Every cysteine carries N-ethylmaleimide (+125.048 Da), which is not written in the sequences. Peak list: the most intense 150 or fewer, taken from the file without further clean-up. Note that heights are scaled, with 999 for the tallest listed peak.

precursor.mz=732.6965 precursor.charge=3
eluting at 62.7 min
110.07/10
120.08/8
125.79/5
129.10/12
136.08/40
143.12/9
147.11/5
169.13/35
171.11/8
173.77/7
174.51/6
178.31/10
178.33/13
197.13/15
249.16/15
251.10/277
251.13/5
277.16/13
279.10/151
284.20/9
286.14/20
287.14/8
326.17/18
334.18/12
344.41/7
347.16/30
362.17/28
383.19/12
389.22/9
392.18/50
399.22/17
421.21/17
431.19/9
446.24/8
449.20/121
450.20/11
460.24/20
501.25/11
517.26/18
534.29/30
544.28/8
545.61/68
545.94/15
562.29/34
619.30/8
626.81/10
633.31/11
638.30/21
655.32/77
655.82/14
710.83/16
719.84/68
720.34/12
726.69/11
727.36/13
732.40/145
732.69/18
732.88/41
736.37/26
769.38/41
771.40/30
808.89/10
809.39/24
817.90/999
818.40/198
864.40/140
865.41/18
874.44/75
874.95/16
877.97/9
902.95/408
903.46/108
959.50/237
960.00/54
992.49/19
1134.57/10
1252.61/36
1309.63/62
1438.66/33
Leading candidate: DYLGLPVEGPYKPEHYRY
Confidence: firm, 99%
Close rivals: -
Precursor error: -0.5 ppm
Intensity explained: 86%
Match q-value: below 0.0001
Precursor neutral mass: 2195.068 Da
Specificity: one end was not made by the enzyme
Residues whose order the peaks leave open: D1-Y2, P10-Y11, P13-E14, Y16-Y18
Assignments: 501.25 y3, 251.13 y3++, 638.30 y4, 864.40 y6, 992.49 y7, 1252.61 y9, 626.81 y9++, 1309.63 y10, 655.32 y10++, 1438.66 y11, 719.84 y11++, 769.38 y12++, 817.90 y13++, 874.44 y14++, 902.95 y15++, 959.50 y16++, 279.10 b2, 392.18 b3, 449.20 b4, 562.29 b5, 710.83 y11-H2O++, 808.89 y13-H2O++, 809.39 y13-NH3++, 431.19 b4-H2O, 251.10 a2, 421.21 a4, 534.29 a5, 726.69 precursor-H2O+++, 143.12 int LG-CO, 169.13 int PV-CO, 171.11 int LG, 197.13 int PV, 249.16 int YL-CO, 277.16 int YL, 284.20 int LGL, 286.14 int VEG, 326.17 int PVE, 334.18 int YLG, 383.19 int PVEG, 389.22 int PYK, 446.24 int GPYK, 110.07 immonium H, 136.08 immonium Y, 287.14 int VEG iso1, 655.82 y10++ iso1, 818.40 y13++ iso1, 865.41 y6 iso1, 874.95 y14++ iso1, 903.46 y15++ iso1, 960.00 y16++ iso1

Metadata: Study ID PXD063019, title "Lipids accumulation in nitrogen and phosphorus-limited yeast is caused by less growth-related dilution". The study's record names Yarrowia lipolytica and Rhodotorula toruloides. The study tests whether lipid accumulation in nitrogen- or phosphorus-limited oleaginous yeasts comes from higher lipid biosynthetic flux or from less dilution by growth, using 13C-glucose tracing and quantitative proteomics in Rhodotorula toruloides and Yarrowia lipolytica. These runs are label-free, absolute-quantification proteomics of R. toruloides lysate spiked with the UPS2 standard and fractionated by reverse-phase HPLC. Experimental condition: strain: IFO0880; material: cells; method: label-free data-dependent acquisition, Orbitrap Fusion Lumos. Proteins were proteolysed with trypsin. How were the ions fragmented? By HCD.